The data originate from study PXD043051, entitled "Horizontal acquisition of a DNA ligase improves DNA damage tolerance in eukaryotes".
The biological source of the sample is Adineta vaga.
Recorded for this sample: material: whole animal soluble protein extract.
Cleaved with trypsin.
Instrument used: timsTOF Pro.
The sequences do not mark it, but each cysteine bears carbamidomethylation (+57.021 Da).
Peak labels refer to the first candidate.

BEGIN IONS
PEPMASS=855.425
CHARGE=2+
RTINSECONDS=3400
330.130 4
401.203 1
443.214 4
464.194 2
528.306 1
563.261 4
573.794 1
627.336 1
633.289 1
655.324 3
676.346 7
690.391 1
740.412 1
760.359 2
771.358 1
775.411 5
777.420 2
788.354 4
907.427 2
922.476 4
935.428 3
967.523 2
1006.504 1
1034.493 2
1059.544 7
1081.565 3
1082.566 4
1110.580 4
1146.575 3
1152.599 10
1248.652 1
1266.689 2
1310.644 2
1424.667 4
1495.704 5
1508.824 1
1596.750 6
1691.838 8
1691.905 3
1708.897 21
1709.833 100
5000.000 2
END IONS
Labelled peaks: 464.194 -> y3 +CER, 563.261 -> y4 +V, 676.346 -> y5 +L, 775.411 -> y6 +V, 922.476 -> y7 +F, 1059.544 -> y8 +H, 1146.575 -> y9 +S, 573.794 -> y9++, 655.324 -> y10++ +Y, 1424.667 -> y11 +D, 1495.704 -> y12 +A, 1596.750 -> y13 +T, 401.203 -> b4, 788.354 -> b7 +YSH, 935.428 -> b8 +F, 1034.493 -> b9 +V, 633.289 -> b6-H2O, 760.359 -> a7, 907.427 -> a8, 1006.504 -> a9, 1709.833 -> parent
Peptide call: ITADYSHFVLVCER
How sure: confident
Modified residues: only the fixed ones; Formula: C76H116N20O23S; Intensity explained: 68%; Backbone bonds with an ion: 11 of 13; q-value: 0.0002; Precursor neutral mass: 1708.835 Da; Order not fixed by the main ion series: C12-R14